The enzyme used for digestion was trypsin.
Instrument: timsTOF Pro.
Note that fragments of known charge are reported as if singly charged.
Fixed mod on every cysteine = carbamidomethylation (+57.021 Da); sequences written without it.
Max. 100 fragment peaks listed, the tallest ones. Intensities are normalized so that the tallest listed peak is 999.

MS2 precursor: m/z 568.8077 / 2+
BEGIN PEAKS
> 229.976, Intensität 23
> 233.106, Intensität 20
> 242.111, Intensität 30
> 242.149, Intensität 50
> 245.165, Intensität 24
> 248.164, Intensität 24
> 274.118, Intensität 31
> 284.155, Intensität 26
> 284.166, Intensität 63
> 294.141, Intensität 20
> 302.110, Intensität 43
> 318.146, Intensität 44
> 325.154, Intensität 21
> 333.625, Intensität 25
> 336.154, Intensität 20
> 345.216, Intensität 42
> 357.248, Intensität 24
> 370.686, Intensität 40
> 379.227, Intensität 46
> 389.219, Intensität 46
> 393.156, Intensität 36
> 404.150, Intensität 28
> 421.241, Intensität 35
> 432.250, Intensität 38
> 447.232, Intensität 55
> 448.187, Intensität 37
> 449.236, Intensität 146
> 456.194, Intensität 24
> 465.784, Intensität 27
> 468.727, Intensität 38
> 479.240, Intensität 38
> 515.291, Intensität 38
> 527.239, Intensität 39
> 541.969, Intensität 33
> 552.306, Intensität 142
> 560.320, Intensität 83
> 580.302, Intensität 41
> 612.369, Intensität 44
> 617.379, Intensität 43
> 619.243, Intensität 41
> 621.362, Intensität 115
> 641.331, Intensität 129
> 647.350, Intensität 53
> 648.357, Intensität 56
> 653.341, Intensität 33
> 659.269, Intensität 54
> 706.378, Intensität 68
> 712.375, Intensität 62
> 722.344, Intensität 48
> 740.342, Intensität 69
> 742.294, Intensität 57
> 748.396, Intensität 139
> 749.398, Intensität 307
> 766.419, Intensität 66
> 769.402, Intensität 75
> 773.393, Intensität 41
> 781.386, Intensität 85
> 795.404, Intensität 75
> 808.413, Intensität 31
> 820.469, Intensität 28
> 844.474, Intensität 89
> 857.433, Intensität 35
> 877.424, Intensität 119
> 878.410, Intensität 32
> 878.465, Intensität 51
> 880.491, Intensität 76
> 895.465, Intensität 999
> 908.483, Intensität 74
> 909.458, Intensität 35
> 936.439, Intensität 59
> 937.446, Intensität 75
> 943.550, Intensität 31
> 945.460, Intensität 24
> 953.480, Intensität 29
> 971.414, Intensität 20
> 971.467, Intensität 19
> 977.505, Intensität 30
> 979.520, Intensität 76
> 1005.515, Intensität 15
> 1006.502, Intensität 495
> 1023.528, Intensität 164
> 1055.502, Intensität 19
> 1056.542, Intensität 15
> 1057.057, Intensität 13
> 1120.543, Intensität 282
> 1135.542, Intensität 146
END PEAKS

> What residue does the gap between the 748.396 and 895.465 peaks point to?
Observed 147.069, residue mass 147.068, matched to phenylalanine (F).

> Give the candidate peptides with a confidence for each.
IQFTSLYHK (99%)

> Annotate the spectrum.
y2 (284.166); y3 (447.232); y4 (560.320); y5 (647.350); y6 (748.396); y7 (895.465); y8 (1023.528); b2 (242.149); b3 (389.219); y8-H2O (1005.515); y8-NH3 (1006.502); int FTS-H2O (318.146); int FTS (336.154); int FTSL (449.236)

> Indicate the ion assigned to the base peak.
m/z: 895.465 | Ion: y7 | Description: the last 7 residues (FTSLYHK), charge 1+